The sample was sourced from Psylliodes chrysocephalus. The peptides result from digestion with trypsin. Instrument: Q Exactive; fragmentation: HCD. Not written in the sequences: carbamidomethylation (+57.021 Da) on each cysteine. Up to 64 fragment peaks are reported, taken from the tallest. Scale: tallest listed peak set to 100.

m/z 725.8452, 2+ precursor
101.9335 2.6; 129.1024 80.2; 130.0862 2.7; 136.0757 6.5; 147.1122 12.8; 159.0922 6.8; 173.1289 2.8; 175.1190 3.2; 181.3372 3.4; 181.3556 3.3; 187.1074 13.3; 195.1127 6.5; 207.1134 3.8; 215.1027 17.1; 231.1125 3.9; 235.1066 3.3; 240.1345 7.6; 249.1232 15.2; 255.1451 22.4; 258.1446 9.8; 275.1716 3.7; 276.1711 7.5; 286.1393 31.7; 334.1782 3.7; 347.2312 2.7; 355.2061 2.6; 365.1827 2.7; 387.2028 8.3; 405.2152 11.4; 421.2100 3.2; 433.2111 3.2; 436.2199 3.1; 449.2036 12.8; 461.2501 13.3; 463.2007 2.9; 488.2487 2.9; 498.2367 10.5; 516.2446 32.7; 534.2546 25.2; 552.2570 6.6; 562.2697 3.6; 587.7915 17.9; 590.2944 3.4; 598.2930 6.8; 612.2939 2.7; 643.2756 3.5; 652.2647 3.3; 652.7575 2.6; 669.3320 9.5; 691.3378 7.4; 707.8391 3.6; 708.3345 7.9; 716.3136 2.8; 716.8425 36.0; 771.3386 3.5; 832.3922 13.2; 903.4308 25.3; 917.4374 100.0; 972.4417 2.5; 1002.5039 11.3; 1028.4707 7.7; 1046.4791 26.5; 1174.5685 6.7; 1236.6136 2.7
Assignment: EFKEPETEWQK
Estimated confidence: 99%
Could also be: none close
Elemental formula: C66H95N15O22
Calculated mass: 1449.6776 Da
Error: -1.2 ppm
Intensity explained: 61%
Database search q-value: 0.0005
From protein: Titin (PSYICH_LOCUS13344, A0A9P0D1M7)
Residues: 4222-4232
Species: Psylliodes chrysocephalus
Precursor neutral mass: 1449.676 Da
Matched peaks:
101.9335 2.6 = unknown; 129.1024 80.2 = y1-H2O; 130.0862 2.7 = y1-NH3; 136.0757 6.5 = unknown; 147.1122 12.8 = y1; 159.0922 6.8 = Imm-W; 173.1289 2.8 = unknown; 175.1190 3.2 = unknown; 181.3372 3.4 = unknown; 181.3556 3.3 = unknown; 187.1074 13.3 = unknown; 195.1127 6.5 = unknown; 207.1134 3.8 = unknown; 215.1027 17.1 = unknown; 231.1125 3.9 = unknown; 235.1066 3.3 = unknown; 240.1345 7.6 = unknown; 249.1232 15.2 = a2; 255.1451 22.4 = unknown; 258.1446 9.8 = y2-NH3; 275.1716 3.7 = y2; 276.1711 7.5 = int. FK; 286.1393 31.7 = unknown; 334.1782 3.7 = unknown; 347.2312 2.7 = unknown; 355.2061 2.6 = unknown; 365.1827 2.7 = unknown; 387.2028 8.3 = b3-H2O; 405.2152 11.4 = b3; 421.2100 3.2 = unknown; 433.2111 3.2 = unknown; 436.2199 3.1 = unknown; 449.2036 12.8 = unknown; 461.2501 13.3 = y3; 463.2007 2.9 = unknown; 488.2487 2.9 = unknown; 498.2367 10.5 = unknown; 516.2446 32.7 = b4-H2O; 534.2546 25.2 = b4; 552.2570 6.6 = unknown; 562.2697 3.6 = unknown; 587.7915 17.9 = y9++; 590.2944 3.4 = y4; 598.2930 6.8 = unknown; 612.2939 2.7 = unknown; 643.2756 3.5 = int. PETEW; 652.2647 3.3 = unknown; 652.7575 2.6 = unknown; 669.3320 9.5 = unknown; 691.3378 7.4 = y5; 707.8391 3.6 = unknown; 708.3345 7.9 = unknown; 716.3136 2.8 = unknown; 716.8425 36.0 = precursor-H2O++; 771.3386 3.5 = unknown; 832.3922 13.2 = unknown; 903.4308 25.3 = unknown; 917.4374 100.0 = y7; 972.4417 2.5 = b8-H2O; 1002.5039 11.3 = unknown; 1028.4707 7.7 = y8-H2O; 1046.4791 26.5 = y8; 1174.5685 6.7 = y9; 1236.6136 2.7 = unknown